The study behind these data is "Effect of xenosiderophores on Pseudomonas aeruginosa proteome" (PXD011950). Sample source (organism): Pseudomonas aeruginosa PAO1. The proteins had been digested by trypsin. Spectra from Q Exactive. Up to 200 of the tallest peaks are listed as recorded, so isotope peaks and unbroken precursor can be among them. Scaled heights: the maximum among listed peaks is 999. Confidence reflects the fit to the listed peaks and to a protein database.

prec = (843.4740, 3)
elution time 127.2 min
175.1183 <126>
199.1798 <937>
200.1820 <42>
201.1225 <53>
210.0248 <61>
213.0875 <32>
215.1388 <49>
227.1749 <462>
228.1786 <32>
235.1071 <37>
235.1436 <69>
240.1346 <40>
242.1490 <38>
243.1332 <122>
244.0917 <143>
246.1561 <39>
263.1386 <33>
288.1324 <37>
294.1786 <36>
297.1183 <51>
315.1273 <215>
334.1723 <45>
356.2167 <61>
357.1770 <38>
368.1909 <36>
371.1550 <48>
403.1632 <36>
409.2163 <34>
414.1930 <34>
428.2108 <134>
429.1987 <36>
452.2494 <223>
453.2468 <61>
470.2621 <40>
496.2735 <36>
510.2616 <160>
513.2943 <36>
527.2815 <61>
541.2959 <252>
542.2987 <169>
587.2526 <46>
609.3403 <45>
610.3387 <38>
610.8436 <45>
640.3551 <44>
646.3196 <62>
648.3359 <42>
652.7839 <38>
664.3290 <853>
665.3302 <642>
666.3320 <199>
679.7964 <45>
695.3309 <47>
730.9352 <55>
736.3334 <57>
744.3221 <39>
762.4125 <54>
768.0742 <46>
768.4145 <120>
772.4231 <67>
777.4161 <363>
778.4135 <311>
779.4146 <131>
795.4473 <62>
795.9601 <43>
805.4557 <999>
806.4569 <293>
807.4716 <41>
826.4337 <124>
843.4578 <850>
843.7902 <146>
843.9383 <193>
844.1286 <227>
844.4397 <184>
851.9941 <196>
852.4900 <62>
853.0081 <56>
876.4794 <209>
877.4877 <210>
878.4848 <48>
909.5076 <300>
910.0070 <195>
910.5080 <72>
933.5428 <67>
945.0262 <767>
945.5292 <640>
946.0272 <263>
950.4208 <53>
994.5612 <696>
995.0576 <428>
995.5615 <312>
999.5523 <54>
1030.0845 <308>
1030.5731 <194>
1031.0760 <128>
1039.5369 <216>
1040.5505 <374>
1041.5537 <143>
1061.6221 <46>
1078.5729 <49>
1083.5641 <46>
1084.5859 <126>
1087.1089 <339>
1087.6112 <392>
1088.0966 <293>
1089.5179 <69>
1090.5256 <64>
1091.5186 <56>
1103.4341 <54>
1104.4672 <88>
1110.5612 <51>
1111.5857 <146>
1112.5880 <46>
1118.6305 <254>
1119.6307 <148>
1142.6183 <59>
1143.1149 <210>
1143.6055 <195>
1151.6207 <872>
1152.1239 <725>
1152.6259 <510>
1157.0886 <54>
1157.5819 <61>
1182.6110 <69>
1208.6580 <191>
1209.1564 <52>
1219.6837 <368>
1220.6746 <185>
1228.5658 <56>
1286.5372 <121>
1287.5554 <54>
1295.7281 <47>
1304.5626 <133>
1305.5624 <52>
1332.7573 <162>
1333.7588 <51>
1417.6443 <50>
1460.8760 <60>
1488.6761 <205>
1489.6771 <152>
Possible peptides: {"IIENAVADLEKITGQKPVVTYAR": 0.99}
Formula: C113H190N30O35; Mass error: -0.3 ppm; Matched intensity: 58%; Cleavages seen: 20 of 22; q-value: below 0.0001; Protein match: Large ribosomal subunit protein uL5 (rplE, Q9HWE7)
Fragment ions: [(175.1183, "y1"), (246.1561, "y2"), (409.2163, "y3"), (510.2616, "y4"), (609.3403, "y5"), (805.4557, "y7"), (933.5428, "y8"), (1061.6221, "y9"), (1118.6305, "y10"), (1219.6837, "y11"), (1332.7573, "y12"), (1460.8760, "y13"), (730.9352, "y13++"), (795.4473, "y14++"), (851.9941, "y15++"), (909.5076, "y16++"), (945.0262, "y17++"), (994.5612, "y18++"), (1030.0845, "y19++"), (1087.1089, "y20++"), (1151.6207, "y21++"), (227.1749, "b2"), (356.2167, "b3"), (470.2621, "b4"), (541.2959, "b5"), (640.3551, "b6"), (826.4337, "b8"), (1078.5729, "y20-NH3++"), (1142.6183, "y21-H2O++"), (1143.1149, "y21-NH3++"), (452.2494, "b4-H2O"), (199.1798, "a2"), (201.1225, "internal VT"), (215.1388, "internal IT"), (235.1071, "internal YA"), (242.1490, "internal AVA"), (243.1332, "internal IE"), (244.0917, "internal EN"), (297.1183, "internal ENA-H2O"), (315.1273, "internal ENA"), (357.1770, "internal IEN"), (428.2108, "internal IENA"), (429.1987, "internal ADLE"), (200.1820, "a2 isotope"), (228.1786, "b2 isotope"), (542.2987, "b5 isotope"), (806.4569, "y7 isotope"), (852.4900, "y15++ isotope"), (910.0070, "y16++ isotope"), (910.5080, "y16++ 2nd isotope"), (945.5292, "y17++ isotope"), (946.0272, "y17++ 2nd isotope"), (995.0576, "y18++ isotope"), (995.5615, "y18++ 2nd isotope"), (1087.6112, "y20++ isotope"), (1119.6307, "y10 isotope"), (1152.1239, "y21++ isotope"), (1152.6259, "y21++ 2nd isotope"), (1333.7588, "y12 isotope")]
Likely also present: GDQSEWERDISLAYVIPDGTFK (3+, m/z 842.74): y2 294.1786, y6 664.3290, y7 777.4161, y8 876.4794, y9 1039.5369, b9 1103.4341